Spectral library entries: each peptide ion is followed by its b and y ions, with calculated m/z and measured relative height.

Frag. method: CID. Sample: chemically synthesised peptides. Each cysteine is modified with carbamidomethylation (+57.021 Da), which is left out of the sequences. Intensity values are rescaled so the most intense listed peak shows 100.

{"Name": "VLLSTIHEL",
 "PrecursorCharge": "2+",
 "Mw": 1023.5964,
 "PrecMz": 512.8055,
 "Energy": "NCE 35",
 "mz_array": [213.160,256.147,261.145,306.671,326.244,350.187,398.203,406.729,413.276,447.258,463.271,514.324,612.335,627.408,699.367,764.466,812.451,893.509,925.535],
 "intensity_array": [42,1,1,1,15,1,11,9,5,5,2,1,12,2,44,3,100,2,3],
 "ann": ["b2","y4(2+)","y2","y5(2+)","b3","y6(2+)","y3","y7(2+)","b4","b8(2+)","y8(2+)","b5","y5","b6","y6","b7","y7","b8","y8"]}

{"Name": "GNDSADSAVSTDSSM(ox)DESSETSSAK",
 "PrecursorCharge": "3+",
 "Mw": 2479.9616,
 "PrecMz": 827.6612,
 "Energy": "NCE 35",
 "mz_array": [287.099,355.172,374.131,392.214,445.168,463.209,493.262,594.240,622.304,647.227,709.336,718.264,738.786,789.310,796.368,817.332,904.364,917.878,925.411,961.394,1005.412,1040.438,1054.426,1097.942,1187.473,1294.503],
 "intensity_array": [16,8,4,7,21,3,15,4,12,5,38,46,30,50,100,68,18,23,3,53,7,21,51,43,5,5],
 "ann": ["b3","y7(2+)","b4","y4","b5","y9(2+)","y5","y11(2+)","y6","b7","y7","b8","y14(2+)","y15(2+)","y8","b9","b10","y18(2+)","y9","y19(2+)","b11","y10","y21(2+)","y22(2+)","y11","b14"]}

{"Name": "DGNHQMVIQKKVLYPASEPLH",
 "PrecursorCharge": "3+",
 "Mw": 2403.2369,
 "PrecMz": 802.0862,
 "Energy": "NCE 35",
 "mz_array": [248.132,269.161,287.099,327.166,342.132,366.214,375.693,424.158,448.208,457.224,495.256,512.237,552.216,563.301,576.285,582.288,627.348,640.332,653.325,683.257,689.867,691.396,746.409,750.378,755.425,782.325,811.967,827.940,861.501,876.467,895.409,913.441,927.021,955.501,991.051,1020.023,1023.468,1026.526,1059.580,1116.602,1125.091,1125.594,1145.112,1151.563,1253.689,1279.658,1378.726,1381.784,1491.810,1509.842,1622.927,1654.873,1721.995],
 "intensity_array": [1,2,1,1,2,14,1,4,1,4,2,2,5,2,2,4,8,21,4,11,31,15,54,79,4,26,4,75,7,5,20,32,13,10,6,34,21,25,11,26,100,100,2,7,5,1,1,1,1,1,1,1,1],
 "ann": ["y4(2+)","y2","b3","y6(2+)","b6(2+)","y3","y7(2+)","b4","b8(2+)","y8(2+)","y4","b9(2+)","b5","y10(2+)","b10(2+)","y5","y11(2+)","b11(2+)","y6","b6","b12(2+)","y12(2+)","b13(2+)","y7","y13(2+)","b7","y14(2+)","b14(2+)","y15(2+)","b15(2+)","b8","y8","y16(2+)","b17(2+)","y17(2+)","b18(2+)","b9","y9","y18(2+)","y19(2+)","b20(2+)","y10","y20(2+)","b10","y11","b11","b12","y12","b13","y13","y14","b14","y15"]}

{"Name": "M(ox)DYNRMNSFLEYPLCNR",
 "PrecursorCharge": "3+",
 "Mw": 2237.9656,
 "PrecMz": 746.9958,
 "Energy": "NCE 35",
 "mz_array": [225.100,263.070,289.162,330.168,411.700,414.162,426.133,449.193,471.184,476.221,514.700,532.763,562.277,588.234,644.776,649.814,659.329,706.835,709.297,772.355,790.829,822.393,827.317,839.355,850.406,895.897,907.427,941.360,951.435,975.913,1028.392,1032.934,1064.519,1175.461,1211.588,1288.545,1417.588,1580.651],
 "intensity_array": [1,5,1,9,15,2,4,9,2,4,9,8,24,8,27,3,100,18,60,5,59,45,5,11,6,7,6,4,40,8,3,7,15,5,1,3,5,3],
 "ann": ["y3(2+)","b2","y2","y5(2+)","y6(2+)","b6(2+)","b3","y3","b7(2+)","y7(2+)","b8(2+)","y8(2+)","y4","b9(2+)","b10(2+)","y10(2+)","y5","y11(2+)","b11(2+)","y12(2+)","b12(2+)","y6","b6","b13(2+)","y13(2+)","b14(2+)","y14(2+)","b7","y7","b15(2+)","b8","b16(2+)","y8","b9","y9","b10","b11","b12"]}

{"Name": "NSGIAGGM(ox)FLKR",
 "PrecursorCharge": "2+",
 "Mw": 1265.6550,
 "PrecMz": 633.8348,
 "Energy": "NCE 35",
 "mz_array": [202.082,259.104,303.214,372.188,384.215,412.726,416.298,443.225,448.245,500.246,504.787,533.297,546.779,557.268,563.366,576.813,704.303,710.402,767.423,824.445,851.372,895.482,964.456,1008.566,1065.587,1092.551,1152.619],
 "intensity_array": [12,27,4,12,1,3,8,7,11,2,6,37,1,1,5,21,2,4,12,64,1,100,3,8,6,5,1],
 "ann": ["b2","b3","y2","b4","y6(2+)","y7(2+)","y3","b5","y8(2+)","b6","y9(2+)","y10(2+)","b11(2+)","b7","y4","y11(2+)","b8","y5","y6","y7","b9","y8","b10","y9","y10","b11","y11"]}

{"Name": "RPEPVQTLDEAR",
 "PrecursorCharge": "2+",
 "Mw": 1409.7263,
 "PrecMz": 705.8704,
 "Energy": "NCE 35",
 "mz_array": [246.156,254.161,354.195,375.199,383.204,404.719,461.261,466.246,480.257,490.226,514.772,518.775,579.293,579.325,583.296,603.310,618.815,627.820,707.383,808.431,832.416,921.515,931.484,1028.537,1036.542,1157.580,1165.585,1236.622,1254.632],
 "intensity_array": [44,14,1,60,17,1,1,1,1,3,2,2,5,5,3,2,1,2,1,8,2,10,1,56,100,19,63,13,24],
 "ann": ["y2","b2","b6(2+)","y3","b3","b7(2+)","b8(2+)","y8(2+)","b4","y4","y9(2+)","b9(2+)","y10(2+)","b5","b10(2+)","y5","b11(2+)","y11(2+)","b6","b7","y7","b8","y8","y9","b9","y10","b10","b11","y11"]}

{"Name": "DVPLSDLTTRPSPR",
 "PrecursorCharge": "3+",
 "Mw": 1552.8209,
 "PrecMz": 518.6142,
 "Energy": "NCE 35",
 "mz_array": [175.119,180.106,215.103,228.632,272.172,306.682,312.155,357.206,359.204,407.730,425.239,456.257,464.272,512.271,521.786,549.793,565.302,598.320,612.358,621.844,627.298,641.836,670.370,690.362,713.405,740.383,814.453,841.430,927.537,942.478,1098.579],
 "intensity_array": [1,1,8,1,1,1,1,1,1,1,1,4,1,20,1,5,4,1,1,4,1,1,100,1,1,1,1,1,1,1,1],
 "ann": ["y1","y3(2+)","b2","y4(2+)","y2","y5(2+)","b3","y6(2+)","y3","y7(2+)","b4","y4","y8(2+)","b5","y9(2+)","b10(2+)","y10(2+)","b11(2+)","y5","y11(2+)","b6","b12(2+)","y12(2+)","b13(2+)","y6","b7","y7","b8","y8","b9","b10"]}

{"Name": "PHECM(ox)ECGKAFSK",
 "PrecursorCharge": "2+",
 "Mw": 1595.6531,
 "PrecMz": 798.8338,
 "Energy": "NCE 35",
 "mz_array": [234.145,235.119,364.162,381.213,452.250,509.165,524.192,573.212,580.345,617.257,637.367,671.228,682.265,725.781,750.307,926.440,960.301,1017.322,1073.475,1145.417,1216.454,1233.506,1362.549,1363.523,1450.555,1499.608],
 "intensity_array": [3,34,22,42,32,1,7,17,19,4,21,25,100,58,99,13,18,18,13,40,23,37,57,48,3,3],
 "ann": ["y2","b2","b3","y3","y4","b8(2+)","b4","b9(2+)","y5","y10(2+)","y6","b5","b11(2+)","b12(2+)","y12(2+)","y8","b7","b8","y9","b9","b10","y10","y11","b11","b12","y12"]}

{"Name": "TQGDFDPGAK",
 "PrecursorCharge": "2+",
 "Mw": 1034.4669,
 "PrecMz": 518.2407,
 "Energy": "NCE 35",
 "mz_array": [147.113,218.150,230.114,244.129,275.171,287.135,372.224,375.177,402.162,467.717,487.251,549.230,634.320,664.257,749.346,806.368,818.332,889.369,934.427],
 "intensity_array": [1,1,25,1,1,2,68,1,5,4,4,1,9,43,5,100,1,1,1],
 "ann": ["y1","y2","b2","y5(2+)","y3","b3","y4","y7(2+)","b4","y9(2+)","y5","b5","y6","b6","y7","y8","b8","b9","y9"]}

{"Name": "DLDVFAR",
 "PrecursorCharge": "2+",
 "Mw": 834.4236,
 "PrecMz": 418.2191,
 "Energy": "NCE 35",
 "mz_array": [175.119,229.118,246.156,304.164,344.145,360.706,393.224,443.214,492.293,590.282,607.320,661.319],
 "intensity_array": [3,40,6,1,30,1,46,24,26,10,100,1],
 "ann": ["y1","b2","y2","y5(2+)","b3","y6(2+)","y3","b4","y4","b5","y5","b6"]}